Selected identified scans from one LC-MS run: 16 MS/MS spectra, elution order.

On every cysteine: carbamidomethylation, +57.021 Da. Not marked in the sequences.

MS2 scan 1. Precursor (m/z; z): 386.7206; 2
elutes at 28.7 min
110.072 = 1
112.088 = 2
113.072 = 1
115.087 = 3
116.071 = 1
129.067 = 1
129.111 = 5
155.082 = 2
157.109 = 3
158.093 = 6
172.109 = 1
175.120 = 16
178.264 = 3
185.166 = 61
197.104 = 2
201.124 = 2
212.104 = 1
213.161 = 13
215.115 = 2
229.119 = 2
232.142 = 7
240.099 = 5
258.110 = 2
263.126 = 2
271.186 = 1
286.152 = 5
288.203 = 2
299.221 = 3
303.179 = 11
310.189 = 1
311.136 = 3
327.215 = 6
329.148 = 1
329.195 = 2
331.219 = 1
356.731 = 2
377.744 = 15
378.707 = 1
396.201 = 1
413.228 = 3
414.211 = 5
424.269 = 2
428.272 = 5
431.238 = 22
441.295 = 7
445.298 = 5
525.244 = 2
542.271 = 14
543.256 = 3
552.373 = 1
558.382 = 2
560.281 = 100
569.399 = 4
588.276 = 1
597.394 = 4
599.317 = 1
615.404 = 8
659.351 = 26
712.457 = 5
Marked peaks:
175.120  y1 +R
232.142  y2 +G
303.179  y3 +A
431.238  y4 +Q
560.281  y5 +E
659.351  y6 +V
213.161  b2 +LV
157.109  y1-H2O
158.093  y1-NH3
215.115  y2-NH3
286.152  y3-NH3
413.228  y4-H2O
414.211  y4-NH3
542.271  y5-H2O
543.256  y5-NH3
185.166  a2
129.067  int AG
201.124  int VE-CO
229.119  int VE
240.099  int EQ-H2O
258.110  int EQ
311.136  int EQA-H2O
329.148  int EQA
112.088  imm(R-NH3)
Leading candidate: LVEQAGR - very high, 99%
Modified residues: none; Intensity explained: 75%; Protein: Oxidoreductase protein, short-chain dehydrogenase reductase (SDR)family (RHE_PE00299, Q2K0T9); Observed mass: 771.427 Da

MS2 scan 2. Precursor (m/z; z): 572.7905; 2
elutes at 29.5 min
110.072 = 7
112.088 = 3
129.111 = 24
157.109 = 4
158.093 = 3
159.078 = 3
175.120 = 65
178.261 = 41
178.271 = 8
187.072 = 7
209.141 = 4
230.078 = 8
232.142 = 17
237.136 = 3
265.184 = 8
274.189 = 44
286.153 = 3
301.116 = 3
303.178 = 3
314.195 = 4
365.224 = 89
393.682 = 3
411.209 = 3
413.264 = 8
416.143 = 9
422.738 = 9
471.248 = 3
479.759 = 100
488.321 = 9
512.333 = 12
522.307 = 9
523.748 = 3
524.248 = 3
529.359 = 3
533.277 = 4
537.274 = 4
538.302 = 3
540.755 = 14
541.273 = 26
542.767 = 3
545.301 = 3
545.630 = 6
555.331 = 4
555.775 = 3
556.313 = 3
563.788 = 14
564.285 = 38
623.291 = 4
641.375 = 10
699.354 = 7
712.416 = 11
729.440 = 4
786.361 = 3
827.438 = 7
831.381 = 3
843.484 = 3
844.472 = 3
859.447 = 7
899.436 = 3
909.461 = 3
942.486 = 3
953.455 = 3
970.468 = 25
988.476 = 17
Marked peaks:
175.120  y1 +R
529.359  y4 +VVR
729.440  y6 +AE
365.224  y6++
844.472  y7 +D
422.738  y7++
479.759  y8++ +N
537.274  y9++ +D
187.072  b2 +AD
301.116  b3 +N
416.143  b4 +D
970.468  b9
157.109  y1-H2O
158.093  y1-NH3
314.195  y2-NH3
413.264  y3-NH3
512.333  y4-NH3
641.375  y5-NH3
712.416  y6-NH3
827.438  y7-NH3
471.248  y8-NH3++
159.078  a2
563.788  precursor-H2O++
230.078  int DN
112.088  imm(R-NH3)
Leading candidate: ADNDAEVVRR - very high, 99%
Modified residues: none; Intensity explained: 54%; Protein: Hypothetical conserved protein (RHE_CH03048, Q2K5S1); Observed mass: 1143.566 Da
Further peaks fit a co-eluting peptide: REHAEYLAR, 2+, precursor 572.80. Ions: b2 286.153, y4 522.307, b5 623.291, b6 786.361, y7 859.447, b7 899.436

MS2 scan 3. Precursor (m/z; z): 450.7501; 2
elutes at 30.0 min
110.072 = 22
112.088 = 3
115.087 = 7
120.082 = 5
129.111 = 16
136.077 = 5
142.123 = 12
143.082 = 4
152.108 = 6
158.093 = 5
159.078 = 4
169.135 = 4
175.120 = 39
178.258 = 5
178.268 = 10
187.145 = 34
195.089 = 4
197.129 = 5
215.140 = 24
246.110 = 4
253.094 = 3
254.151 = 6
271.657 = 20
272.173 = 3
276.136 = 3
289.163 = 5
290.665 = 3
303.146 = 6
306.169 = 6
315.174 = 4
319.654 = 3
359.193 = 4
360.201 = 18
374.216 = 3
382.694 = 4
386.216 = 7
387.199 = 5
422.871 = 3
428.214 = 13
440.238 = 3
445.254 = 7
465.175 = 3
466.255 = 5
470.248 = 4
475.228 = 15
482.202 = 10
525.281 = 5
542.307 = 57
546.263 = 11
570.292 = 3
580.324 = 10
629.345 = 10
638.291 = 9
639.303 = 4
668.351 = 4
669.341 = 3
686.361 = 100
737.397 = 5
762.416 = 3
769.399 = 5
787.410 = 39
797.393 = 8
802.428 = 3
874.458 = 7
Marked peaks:
175.120  y1 +R
374.216  y3 +QA
445.254  y4 +A
542.307  y5 +P
271.657  y5++
629.345  y6 +S
315.174  y6++
686.361  y7 +G
787.410  y8 +T
215.140  b2 +LT
359.193  b4 +GS
158.093  y1-NH3
525.281  y5-NH3
306.169  y6-H2O++
668.351  y7-H2O
669.341  y7-NH3
769.399  y8-H2O
197.129  b2-H2O
254.151  b3-H2O
187.145  a2
159.078  int TG
246.110  int TGS
112.088  imm(R-NH3)
Leading candidate: LTGSPAQAR - very high, 99%
Modified residues: none; Intensity explained: 58%; Protein: Hypothetical conserved protein (RHE_PD00078, Q8KL07); Observed mass: 899.486 Da

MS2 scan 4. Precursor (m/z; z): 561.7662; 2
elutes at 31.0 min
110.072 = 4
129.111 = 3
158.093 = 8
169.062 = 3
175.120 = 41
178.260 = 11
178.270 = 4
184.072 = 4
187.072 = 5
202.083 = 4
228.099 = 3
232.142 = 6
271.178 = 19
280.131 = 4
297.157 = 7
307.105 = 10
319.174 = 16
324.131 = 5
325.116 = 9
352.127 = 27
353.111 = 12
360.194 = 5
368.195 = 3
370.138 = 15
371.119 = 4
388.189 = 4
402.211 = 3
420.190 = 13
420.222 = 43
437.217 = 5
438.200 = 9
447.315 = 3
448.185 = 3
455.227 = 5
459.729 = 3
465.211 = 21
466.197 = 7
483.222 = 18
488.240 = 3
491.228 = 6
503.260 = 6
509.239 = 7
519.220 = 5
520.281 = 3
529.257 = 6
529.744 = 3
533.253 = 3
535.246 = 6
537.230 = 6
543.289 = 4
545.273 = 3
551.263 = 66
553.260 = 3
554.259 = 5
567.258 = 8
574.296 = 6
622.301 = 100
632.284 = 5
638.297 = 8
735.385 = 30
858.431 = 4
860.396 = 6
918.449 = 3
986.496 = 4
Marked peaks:
175.120  y1 +R
232.142  y2 +G
319.174  y3 +S
420.222  y4 +T
551.263  y5 +M
622.301  y6 +A
735.385  y7 +L
368.195  y7++
187.072  b2 +EG
158.093  y1-NH3
402.211  y4-H2O
533.253  y5-H2O
918.449  y9-H2O
459.729  y9-H2O++
488.240  y10-H2O++
169.062  b2-H2O
370.138  b4-H2O
371.119  b4-NH3
483.222  b5-H2O
554.259  b6-H2O
184.072  int SN-H2O
202.083  int SN
Leading candidate: EGSNLAMTSGR - very high, 99%
Modified residues: none; Intensity explained: 57%; Protein: Protein FixC (RHE_PD00226, Q8KLB7); Observed mass: 1121.518 Da

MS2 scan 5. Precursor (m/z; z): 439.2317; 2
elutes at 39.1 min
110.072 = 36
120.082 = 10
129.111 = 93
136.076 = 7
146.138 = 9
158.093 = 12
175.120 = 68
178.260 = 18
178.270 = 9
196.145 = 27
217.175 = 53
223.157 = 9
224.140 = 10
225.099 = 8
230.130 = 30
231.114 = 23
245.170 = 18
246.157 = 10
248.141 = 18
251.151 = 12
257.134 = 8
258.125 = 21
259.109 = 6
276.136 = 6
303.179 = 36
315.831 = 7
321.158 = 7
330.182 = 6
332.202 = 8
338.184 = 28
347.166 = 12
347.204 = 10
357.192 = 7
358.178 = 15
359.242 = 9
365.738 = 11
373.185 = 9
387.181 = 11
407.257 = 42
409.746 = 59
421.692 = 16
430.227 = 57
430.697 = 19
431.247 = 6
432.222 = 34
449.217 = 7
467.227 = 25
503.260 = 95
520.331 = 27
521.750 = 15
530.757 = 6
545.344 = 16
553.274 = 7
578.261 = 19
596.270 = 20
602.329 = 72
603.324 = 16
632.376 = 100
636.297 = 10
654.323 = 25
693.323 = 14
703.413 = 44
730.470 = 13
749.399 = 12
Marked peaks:
175.120  y1 +R
246.157  y2 +A
303.179  y3 +G
432.222  y4 +E
503.260  y5 +A
602.329  y6 +V
749.399  y7 +F
276.136  b2 +QF
158.093  y1-NH3
258.125  b2-H2O
259.109  b2-NH3
357.192  b3-H2O
358.178  b3-NH3
248.141  a2
430.227  precursor-H2O++
120.082  imm(F)
Leading candidate: QFVAEGAR - very high, 99%
Modified residues: none; Intensity explained: 33%; Protein: Probable NAD/NADP dependent oxidoreductase protein (RHE_PF00142, Q2JZF3); Observed mass: 876.449 Da
Further peaks fit a co-eluting peptide: HLM[Oxidation]THHSLSPEEYR, 4+, precursor 438.96. Ions: b2 251.151, y2 338.184, y3 467.227, y4 596.270, b5 636.297, y5 693.323

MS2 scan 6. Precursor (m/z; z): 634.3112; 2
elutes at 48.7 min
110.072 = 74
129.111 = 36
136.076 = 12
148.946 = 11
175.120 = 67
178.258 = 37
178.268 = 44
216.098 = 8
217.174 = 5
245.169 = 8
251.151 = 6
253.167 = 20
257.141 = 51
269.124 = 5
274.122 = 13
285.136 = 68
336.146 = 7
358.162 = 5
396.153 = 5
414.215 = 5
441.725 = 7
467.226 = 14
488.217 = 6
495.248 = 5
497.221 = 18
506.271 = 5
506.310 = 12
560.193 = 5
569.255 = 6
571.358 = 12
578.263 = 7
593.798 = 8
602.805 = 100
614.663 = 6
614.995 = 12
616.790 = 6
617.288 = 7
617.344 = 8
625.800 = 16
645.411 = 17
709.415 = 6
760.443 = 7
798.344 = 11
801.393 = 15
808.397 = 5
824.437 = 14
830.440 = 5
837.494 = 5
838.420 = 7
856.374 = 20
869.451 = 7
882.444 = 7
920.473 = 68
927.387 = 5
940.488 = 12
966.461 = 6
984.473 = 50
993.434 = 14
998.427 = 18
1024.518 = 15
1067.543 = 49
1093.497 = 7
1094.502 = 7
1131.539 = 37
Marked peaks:
175.120  y1 +R
467.226  y3 +YE
798.344  y6 +MAE
927.387  y7 +E
998.427  y8 +A
801.393  b7
1093.497  b9 +YE
578.263  y4-H2O
569.255  y9-NH3++
253.167  b2-NH3
625.800  precursor-NH3++
136.076  imm(Y)
1094.502  b9 M+1
Leading candidate: LRAEMAEYER - very high, 99%
Modified residues: none; Intensity explained: 18%; Protein: non-specific protein-tyrosine kinase (pssP, Q2K589); Observed mass: 1266.608 Da

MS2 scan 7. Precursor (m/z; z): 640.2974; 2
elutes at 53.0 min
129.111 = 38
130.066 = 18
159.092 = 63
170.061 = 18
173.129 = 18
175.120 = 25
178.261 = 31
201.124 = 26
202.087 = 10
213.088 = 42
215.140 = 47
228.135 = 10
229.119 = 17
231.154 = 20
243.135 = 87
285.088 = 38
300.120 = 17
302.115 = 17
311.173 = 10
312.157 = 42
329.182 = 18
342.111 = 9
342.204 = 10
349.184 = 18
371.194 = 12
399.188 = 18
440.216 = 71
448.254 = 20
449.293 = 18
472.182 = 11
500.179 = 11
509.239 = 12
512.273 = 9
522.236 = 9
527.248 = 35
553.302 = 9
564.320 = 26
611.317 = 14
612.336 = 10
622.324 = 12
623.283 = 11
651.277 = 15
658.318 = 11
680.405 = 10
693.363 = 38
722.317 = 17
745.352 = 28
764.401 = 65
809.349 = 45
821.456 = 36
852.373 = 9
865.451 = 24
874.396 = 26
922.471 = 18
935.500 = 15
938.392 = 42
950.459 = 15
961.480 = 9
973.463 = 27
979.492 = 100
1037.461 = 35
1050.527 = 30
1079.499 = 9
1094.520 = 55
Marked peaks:
175.120  y1 +R
522.236  y4 +EAM[Oxidation]
651.277  y5 +E
722.317  y6 +A
809.349  y7 +S
938.392  y8 +E
1037.461  y9 +V
243.135  b2 +LE
342.204  b3 +V
658.318  y6-CH4SO
745.352  y7-CH4SO
874.396  y8-CH4SO
973.463  y9-CH4SO
215.140  a2
Leading candidate: LEVESAEEAM[Oxidation]R - very high, 99%
Modified residues: oxidation on M10; Intensity explained: 26%; Protein: L-threonine dehydratase (ilvA, A0AAN1EJK0); Observed mass: 1278.580 Da

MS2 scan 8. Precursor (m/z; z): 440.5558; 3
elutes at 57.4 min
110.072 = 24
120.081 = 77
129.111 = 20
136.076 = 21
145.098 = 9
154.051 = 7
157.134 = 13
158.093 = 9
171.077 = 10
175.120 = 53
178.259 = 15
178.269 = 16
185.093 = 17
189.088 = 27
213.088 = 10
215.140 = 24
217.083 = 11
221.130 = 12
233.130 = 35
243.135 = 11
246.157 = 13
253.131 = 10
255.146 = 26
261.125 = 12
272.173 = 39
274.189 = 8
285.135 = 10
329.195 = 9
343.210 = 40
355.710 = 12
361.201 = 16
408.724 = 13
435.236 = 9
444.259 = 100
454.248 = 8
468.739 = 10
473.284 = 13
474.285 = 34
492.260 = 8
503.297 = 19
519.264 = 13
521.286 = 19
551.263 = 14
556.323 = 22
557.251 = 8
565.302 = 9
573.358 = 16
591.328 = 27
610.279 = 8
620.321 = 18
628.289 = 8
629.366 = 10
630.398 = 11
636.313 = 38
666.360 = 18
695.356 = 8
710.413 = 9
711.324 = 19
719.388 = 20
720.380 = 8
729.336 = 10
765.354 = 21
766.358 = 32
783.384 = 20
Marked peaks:
175.120  y1 +R
272.173  y2 +P
343.210  y3 +A
444.259  y4 +T
591.328  y5 +F
557.251  b5
628.289  b6 +A
729.336  b7 +T
158.093  y1-NH3
255.146  y2-NH3
492.260  y9-H2O++
610.279  b6-H2O
711.324  b7-H2O
110.072  imm(H)
120.081  imm(F)
Leading candidate: GNFHTATFTAPR - very high, 99%
Modified residues: none; Intensity explained: 38%; Protein: RNA 2',3'-cyclic phosphodiesterase (ligT, Q2K3A5); Observed mass: 1318.646 Da

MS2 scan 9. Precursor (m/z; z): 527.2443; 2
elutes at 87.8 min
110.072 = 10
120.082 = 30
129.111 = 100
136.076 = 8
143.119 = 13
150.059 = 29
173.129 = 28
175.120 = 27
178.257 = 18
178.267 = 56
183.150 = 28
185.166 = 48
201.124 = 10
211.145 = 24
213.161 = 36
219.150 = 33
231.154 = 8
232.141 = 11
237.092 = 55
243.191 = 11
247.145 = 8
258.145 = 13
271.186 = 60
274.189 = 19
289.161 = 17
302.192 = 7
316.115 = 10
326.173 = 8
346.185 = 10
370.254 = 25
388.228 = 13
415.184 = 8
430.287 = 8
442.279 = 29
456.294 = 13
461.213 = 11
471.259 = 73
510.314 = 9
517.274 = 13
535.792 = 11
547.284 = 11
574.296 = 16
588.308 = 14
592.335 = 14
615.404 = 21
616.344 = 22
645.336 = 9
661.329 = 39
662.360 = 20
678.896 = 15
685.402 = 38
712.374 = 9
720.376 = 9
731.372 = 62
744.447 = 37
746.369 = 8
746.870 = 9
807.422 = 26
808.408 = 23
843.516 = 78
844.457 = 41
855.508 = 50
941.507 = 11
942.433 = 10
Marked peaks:
175.120  y1 +R
232.141  y2 +G
346.185  y3 +N
461.213  y4 +D
574.296  y5 +L
661.329  y6 +S
120.082  imm(F)
Leading candidate: GGMFSLDNGR - high, 90%
Modified residues: none; Intensity explained: 9%; Protein: Hypothetical conserved protein (RHE_CH03724, Q2K3V7); Observed mass: 1052.474 Da

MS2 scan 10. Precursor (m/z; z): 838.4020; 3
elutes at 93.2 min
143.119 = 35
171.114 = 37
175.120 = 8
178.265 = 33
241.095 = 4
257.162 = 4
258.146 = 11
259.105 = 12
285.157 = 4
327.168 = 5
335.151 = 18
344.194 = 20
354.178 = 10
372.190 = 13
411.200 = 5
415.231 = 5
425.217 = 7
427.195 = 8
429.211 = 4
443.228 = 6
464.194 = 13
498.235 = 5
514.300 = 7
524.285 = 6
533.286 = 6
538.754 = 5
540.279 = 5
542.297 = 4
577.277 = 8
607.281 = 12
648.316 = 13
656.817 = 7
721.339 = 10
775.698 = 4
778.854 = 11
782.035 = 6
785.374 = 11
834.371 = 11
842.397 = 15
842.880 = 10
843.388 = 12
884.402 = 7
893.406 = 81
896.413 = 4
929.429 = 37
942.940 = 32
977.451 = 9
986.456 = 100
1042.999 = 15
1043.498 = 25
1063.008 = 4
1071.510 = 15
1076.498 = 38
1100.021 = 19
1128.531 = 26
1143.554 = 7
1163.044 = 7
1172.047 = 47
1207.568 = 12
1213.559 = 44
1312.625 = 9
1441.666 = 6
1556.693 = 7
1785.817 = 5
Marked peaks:
175.120  y1 +R
335.151  y2 +C
464.194  y3 +E
577.277  y4 +I
648.316  y5 +A
785.374  y6 +H
842.397  y7 +G
929.429  y8 +S
1076.498  y9 +F
538.754  y9++
1213.559  y10 +H
607.281  y10++
1312.625  y11 +V
656.817  y11++
1441.666  y12 +E
721.339  y12++
1556.693  y13 +D
778.854  y13++
842.880  y14++ +Q
1785.817  y15 +T
893.406  y15++
942.940  y16++ +V
986.456  y17++ +S
1042.999  y18++ +L
1071.510  y19++ +G
1100.021  y20++ +G
1128.531  y21++ +G
1172.047  y22++ +S
1207.568  y23++ +A
171.114  b2 +VA
258.146  b3 +S
372.190  b5 +GG
429.211  b6 +G
542.297  b7 +L
834.371  y14-NH3++
884.402  y15-H2O++
977.451  y17-H2O++
1163.044  y22-H2O++
354.178  b5-H2O
411.200  b6-H2O
524.285  b7-H2O
143.119  a2
344.194  a5
514.300  a7
259.105  int SGGG
285.157  int GGGL
843.388  y14++ M+1
1043.498  y18++ M+1
Leading candidate: VASGGGLSVTQDEVHFSGHAIECR - very high, 99%
Modified residues: only the fixed ones; Intensity explained: 89%; Protein: Biotin carboxylase (accCch, Q2K926); Observed mass: 2512.184 Da

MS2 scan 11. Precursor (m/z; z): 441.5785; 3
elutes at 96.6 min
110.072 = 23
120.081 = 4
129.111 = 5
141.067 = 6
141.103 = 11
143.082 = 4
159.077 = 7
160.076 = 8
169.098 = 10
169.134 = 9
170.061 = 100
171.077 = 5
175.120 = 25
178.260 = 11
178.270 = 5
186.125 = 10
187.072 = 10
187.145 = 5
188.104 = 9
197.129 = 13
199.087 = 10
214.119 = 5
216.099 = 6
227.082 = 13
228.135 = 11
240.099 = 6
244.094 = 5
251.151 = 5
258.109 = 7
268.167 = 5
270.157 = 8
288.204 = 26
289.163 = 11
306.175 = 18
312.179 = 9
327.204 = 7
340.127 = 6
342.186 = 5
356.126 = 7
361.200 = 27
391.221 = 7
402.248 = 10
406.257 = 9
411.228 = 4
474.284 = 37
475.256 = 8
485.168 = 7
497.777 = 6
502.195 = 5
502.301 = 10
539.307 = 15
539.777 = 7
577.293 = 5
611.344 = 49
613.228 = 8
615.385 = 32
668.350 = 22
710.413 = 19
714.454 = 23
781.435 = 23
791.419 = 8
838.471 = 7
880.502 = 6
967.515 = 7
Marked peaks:
175.120  y1 +R
289.163  y3 +GG
402.248  y4 +L
539.307  y5 +H
270.157  y5++
668.350  y6 +E
781.435  y7 +I
391.221  y7++
880.502  y8 +V
497.777  y9++ +N
216.099  b2 +NT
188.104  a2
228.135  int LGG
327.204  int LNV
110.072  imm(H)
Leading candidate: NTLNVIEHLGGR - very high, 99%
Modified residues: none; Intensity explained: 23%; Protein: 1-deoxy-D-xylulose 5-phosphate reductoisomerase (dxr, Q2K3K0); Observed mass: 1321.714 Da
Further peaks fit a co-eluting peptide: APVLVDLR, 2+, precursor 441.78. Ions: b2 169.098, b3 268.167, y2 288.204, y4 502.301, y5 615.385, y6 714.454

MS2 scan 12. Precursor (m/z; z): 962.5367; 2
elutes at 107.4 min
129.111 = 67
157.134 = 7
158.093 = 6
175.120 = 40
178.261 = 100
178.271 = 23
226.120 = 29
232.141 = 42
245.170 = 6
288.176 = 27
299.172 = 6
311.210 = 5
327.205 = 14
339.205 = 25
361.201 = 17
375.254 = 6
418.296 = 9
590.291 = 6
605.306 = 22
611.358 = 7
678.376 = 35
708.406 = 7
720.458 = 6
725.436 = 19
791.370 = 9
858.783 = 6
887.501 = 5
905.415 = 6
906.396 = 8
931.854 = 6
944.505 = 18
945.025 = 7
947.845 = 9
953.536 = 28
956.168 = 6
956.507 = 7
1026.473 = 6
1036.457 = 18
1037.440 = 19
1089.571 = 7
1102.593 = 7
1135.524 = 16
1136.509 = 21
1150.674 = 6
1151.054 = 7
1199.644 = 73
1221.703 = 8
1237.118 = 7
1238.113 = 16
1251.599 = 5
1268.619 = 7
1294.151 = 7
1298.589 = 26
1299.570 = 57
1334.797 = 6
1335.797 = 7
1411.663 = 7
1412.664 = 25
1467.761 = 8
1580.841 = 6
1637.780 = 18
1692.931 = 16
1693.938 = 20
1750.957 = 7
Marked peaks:
175.120  y1 +R
232.141  y2 +G
590.291  y6
887.501  y9 +IAI
1102.593  y11 +SQ
1199.644  y12 +P
678.376  y13++ +R
327.205  b4
725.436  b7 +LER
1150.674  b11
1221.703  b12 +A
611.358  b12++
1334.797  b13 +I
1692.931  b17
158.093  y1-NH3
1467.761  y14-NH3
1580.841  y15-NH3
708.406  b7-NH3
157.134  a2
953.536  precursor-H2O++
1335.797  b13 M+1
1693.938  b17 M+1
Leading candidate: LAAALERPSQIAIAASEGR - very high, 99%
Modified residues: none; Intensity explained: 35%; Protein: Molybdopterin-guanine dinucleotide biosynthesis protein (mobA, Q2K7K0); Observed mass: 1923.059 Da

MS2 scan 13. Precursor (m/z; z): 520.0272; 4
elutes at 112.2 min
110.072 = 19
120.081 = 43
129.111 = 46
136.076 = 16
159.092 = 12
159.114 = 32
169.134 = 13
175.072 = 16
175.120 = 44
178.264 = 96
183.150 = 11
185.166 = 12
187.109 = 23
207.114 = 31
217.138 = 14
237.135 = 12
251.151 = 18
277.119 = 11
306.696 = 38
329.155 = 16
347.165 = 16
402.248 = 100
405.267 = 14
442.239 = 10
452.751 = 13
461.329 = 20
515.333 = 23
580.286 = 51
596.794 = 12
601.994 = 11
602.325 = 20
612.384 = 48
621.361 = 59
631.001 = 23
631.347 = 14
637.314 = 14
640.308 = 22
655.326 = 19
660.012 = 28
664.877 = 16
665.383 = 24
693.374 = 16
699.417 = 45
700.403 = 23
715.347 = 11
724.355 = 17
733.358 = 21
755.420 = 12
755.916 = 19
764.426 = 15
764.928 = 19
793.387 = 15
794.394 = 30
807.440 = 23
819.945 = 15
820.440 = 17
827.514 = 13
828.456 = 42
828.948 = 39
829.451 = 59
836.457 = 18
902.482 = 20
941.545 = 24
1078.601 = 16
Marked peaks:
175.120  y1 +R
402.248  y4 +GGL
515.333  y5 +I
612.384  y6 +P
306.696  y6++
699.417  y7 +S
828.456  y8 +E
941.545  y9 +L
1078.601  y10 +H
664.877  y12++ +HL
700.403  y13++ +A
764.426  y14++ +Q
828.948  y15++ +E
902.482  y16++ +F
601.994  y16+++
631.001  y17+++ +S
660.012  y18+++ +S
187.109  b2 +VS
733.358  b13++
755.420  y14-H2O++
755.916  y14-NH3++
819.945  y15-H2O++
820.440  y15-NH3++
724.355  b13-H2O++
159.114  a2
175.072  int SS
251.151  int HL
277.119  int FE
110.072  imm(H)
120.081  imm(F)
602.325  y16+++ M+1
665.383  y12++ M+1
764.928  y14++ M+1
829.451  y15++ M+1
Leading candidate: VSSFEQAHLHLESPIGGLR - very high, 99%
Modified residues: none; Intensity explained: 58%; Protein: Oxidoreductase protein (RHE_PE00226, Q2K0L7); Observed mass: 2076.080 Da

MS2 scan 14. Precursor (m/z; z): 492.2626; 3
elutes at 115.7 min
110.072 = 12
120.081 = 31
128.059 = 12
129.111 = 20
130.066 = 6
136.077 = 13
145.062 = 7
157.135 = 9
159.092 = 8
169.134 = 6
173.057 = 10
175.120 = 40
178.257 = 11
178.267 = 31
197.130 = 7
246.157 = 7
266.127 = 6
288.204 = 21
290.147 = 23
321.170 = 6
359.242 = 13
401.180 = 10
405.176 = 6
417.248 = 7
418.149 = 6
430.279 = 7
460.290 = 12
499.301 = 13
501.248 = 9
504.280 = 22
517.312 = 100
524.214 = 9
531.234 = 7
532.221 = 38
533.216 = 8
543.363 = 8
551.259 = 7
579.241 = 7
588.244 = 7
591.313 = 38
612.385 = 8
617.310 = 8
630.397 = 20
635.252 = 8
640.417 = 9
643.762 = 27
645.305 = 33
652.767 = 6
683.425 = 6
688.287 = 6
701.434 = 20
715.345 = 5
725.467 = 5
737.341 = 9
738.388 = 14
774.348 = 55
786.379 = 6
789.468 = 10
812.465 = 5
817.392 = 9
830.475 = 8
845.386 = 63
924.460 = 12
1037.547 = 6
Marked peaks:
175.120  y1 +R
246.157  y2 +A
359.242  y3 +I
460.290  y4 +T
517.312  y5 +G
630.397  y6 +L
701.434  y7 +A
830.475  y8 +E
401.180  b3 +RDE
532.221  b4 +M
645.305  b5 +I
774.348  b6 +E
845.386  b7 +A
499.301  y5-H2O
612.385  y6-H2O
683.425  y7-H2O
812.465  y8-H2O
128.059  b2-NH3++
617.310  a5
817.392  a7
Leading candidate: RDEMIEALGTIAR - very high, 99%
Modified residues: none; Intensity explained: 49%; Protein: Chaperone protein HtpG (htpG, Q2JZH2); Observed mass: 1473.766 Da
Further peaks fit a co-eluting peptide: DGAGHLWFSSEIR, 3+, precursor 492.24. Ions: b2 173.057, y2 288.204, y3 417.248, y4 504.280, b6 551.259, y5 591.313, b7 737.341, y7 924.460, y8 1037.547

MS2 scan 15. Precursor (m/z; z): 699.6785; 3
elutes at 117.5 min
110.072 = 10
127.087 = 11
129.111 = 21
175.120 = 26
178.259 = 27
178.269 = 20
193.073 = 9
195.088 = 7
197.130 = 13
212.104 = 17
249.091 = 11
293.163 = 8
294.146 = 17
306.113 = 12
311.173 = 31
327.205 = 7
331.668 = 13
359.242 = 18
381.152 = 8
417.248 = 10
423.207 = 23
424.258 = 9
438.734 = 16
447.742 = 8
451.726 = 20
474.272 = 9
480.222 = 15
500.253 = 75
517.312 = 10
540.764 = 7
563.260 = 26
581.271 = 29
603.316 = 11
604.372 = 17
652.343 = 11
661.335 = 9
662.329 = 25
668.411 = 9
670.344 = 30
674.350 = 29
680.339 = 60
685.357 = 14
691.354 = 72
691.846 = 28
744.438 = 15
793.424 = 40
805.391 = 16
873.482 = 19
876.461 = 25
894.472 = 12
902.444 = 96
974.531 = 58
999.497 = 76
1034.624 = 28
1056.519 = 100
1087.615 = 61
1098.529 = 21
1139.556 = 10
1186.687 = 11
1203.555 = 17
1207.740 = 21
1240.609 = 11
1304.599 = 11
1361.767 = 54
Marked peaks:
175.120  y1 +R
359.242  y3 +AL
474.272  y4 +D
603.316  y5 +E
674.350  y6 +A
805.391  y7 +M
902.444  y8 +P
451.726  y8++
999.497  y9 +P
500.253  y9++
1056.519  y10 +G
1203.555  y11 +M[Oxidation]
1304.599  y12 +T
195.088  b2 +HG
381.152  b4 +GE
480.222  b5 +V
581.271  b6 +T
680.339  b7 +V
793.424  b8 +L
894.472  b9 +T
447.742  b9++
1098.529  b11 +M[Oxidation]G
1139.556  y11-CH4SO
1240.609  y12-CH4SO
563.260  b6-H2O
662.329  b7-H2O
331.668  b7-H2O++
876.461  b9-H2O
438.734  b9-H2O++
540.764  b11-H2O++
652.343  a7
249.091  int TM[Oxidation]
306.113  int TM[Oxidation]G
110.072  imm(H)
Leading candidate: HGGEVTVLTM[Oxidation]GPPMAEDALR - very high, 99%
Modified residues: oxidation on M10; Intensity explained: 57%; Protein: Protein FixA (RHE_PD00224, Q8KIN8); Observed mass: 2096.014 Da

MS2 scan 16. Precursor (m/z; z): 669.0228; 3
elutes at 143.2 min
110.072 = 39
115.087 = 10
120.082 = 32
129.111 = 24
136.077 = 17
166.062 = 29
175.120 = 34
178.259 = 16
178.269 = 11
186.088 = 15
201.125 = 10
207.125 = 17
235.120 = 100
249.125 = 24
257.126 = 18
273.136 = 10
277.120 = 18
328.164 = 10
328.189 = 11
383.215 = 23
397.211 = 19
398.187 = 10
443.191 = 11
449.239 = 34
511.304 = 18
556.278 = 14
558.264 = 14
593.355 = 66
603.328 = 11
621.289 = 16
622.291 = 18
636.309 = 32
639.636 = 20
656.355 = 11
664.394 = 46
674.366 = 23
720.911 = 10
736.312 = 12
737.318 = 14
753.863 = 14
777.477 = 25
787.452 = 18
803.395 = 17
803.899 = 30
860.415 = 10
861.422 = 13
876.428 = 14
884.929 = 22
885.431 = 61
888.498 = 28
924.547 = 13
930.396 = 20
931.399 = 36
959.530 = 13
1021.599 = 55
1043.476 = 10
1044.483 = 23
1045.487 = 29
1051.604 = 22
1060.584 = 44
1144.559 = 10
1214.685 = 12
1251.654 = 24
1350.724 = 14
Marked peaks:
175.120  y1 +R
383.215  y3 +HA
593.355  y5 +PI
664.394  y6 +A
777.477  y7 +L
924.547  y8 +F
1021.599  y9 +P
511.304  y9++
1251.654  y11 +DD
1350.724  y12 +V
257.126  b3 +AAN
328.164  b4 +A
443.191  b5 +D
556.278  b6 +I
115.087  a2
328.189  int DIV
110.072  imm(H)
120.082  imm(F)
Leading candidate: AANADIVVDDPFLAPIHAR - very high, 99%
Modified residues: none; Intensity explained: 32%; Protein: FHA domain-containing protein (RHE_PE00147, Q2K0D9); Observed mass: 2004.047 Da

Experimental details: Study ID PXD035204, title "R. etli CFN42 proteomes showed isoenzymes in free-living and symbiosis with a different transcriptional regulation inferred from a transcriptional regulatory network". Derived from Rhizobium etli CFN 42. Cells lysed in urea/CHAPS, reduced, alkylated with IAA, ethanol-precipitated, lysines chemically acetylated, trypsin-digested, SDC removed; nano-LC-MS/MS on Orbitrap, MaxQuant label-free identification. Sample conditions: strain: CFN42; material: bacteroids from root nodules; setting: symbiosis with Phaseolus vulgaris; time: 18 days post-inoculation. The proteins underwent trypsin digestion. MS/MS on LTQ, fragmentation by HCD.